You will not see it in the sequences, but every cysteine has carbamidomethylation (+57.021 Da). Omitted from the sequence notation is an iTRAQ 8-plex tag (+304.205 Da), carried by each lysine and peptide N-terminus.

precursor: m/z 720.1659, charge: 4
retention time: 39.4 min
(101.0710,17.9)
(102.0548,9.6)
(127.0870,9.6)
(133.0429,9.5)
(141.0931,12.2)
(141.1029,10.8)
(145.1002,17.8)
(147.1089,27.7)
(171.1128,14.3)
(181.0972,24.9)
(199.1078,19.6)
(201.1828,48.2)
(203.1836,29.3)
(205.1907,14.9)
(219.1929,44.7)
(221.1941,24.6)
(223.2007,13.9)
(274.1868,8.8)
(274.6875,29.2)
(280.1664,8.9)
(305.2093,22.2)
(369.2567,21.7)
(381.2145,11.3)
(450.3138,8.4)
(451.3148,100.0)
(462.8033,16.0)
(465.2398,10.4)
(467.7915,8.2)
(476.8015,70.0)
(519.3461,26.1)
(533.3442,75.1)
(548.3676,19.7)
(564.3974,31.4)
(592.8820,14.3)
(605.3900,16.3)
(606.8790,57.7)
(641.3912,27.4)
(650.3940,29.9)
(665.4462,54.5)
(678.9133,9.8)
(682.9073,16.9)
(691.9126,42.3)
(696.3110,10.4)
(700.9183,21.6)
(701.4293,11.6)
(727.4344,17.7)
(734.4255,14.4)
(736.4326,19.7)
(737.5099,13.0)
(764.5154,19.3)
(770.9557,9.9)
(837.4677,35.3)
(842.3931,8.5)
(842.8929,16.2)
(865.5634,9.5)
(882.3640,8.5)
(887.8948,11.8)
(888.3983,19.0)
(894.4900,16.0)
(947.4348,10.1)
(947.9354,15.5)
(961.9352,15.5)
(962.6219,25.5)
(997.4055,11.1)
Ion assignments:
y1 +K: 451.31
y2 +I: 564.40
y3 +T: 665.45
y4 +V: 764.52
y5 +T: 865.56
y6 +P: 962.62
b1 +K: 737.51
b1(2+): 369.26
b3(2+) +SQ: 476.80
b4(2+) +I: 533.34
b5(2+) +F: 606.88
b6(2+) +S: 650.39
b7(2+) +T: 700.92
b8(2+) +A: 736.43
b10(2+) +SD: 837.47
b11(2+) +N: 894.49
y2-NH3(2+): 274.19
b3-H2O(2+): 467.79
b6-H2O(2+): 641.39
b7-H2O(2+): 691.91
b8-H2O(2+): 727.43
b9-H2O(2+): 770.96
int PT-CO: 171.11
int PT-H2O: 181.10
int PT: 199.11
imm(Q): 101.07
intact tag: 305.21
Ranked matches:
#1 KSQIFSTASDNQPTVTIK (prob. 99%)
Modifications: only the fixed ones | Molecular formula: C106[13C]21H213N32[15N]3O39 | Calculated monoisotopic mass: 2876.6376 Da | Bonds covered: 15 of 17 | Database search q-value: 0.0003 | Protein match: Endoplasmic reticulum chaperone BIP (HSPA5, A0A8C2RB60) | Location: 528-545 | Observed mass: 2876.634 Da | Residues whose order the peaks leave open: S2-Q3, S9-D10

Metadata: In terms of species, the sample is from Capra hircus. Sample details: strain: Anhui white goat; material: ovary; itraq mix: prepubertal and pubertal ovaries. Digestion protease: trypsin. Instrument for these spectra: Q Exactive HF.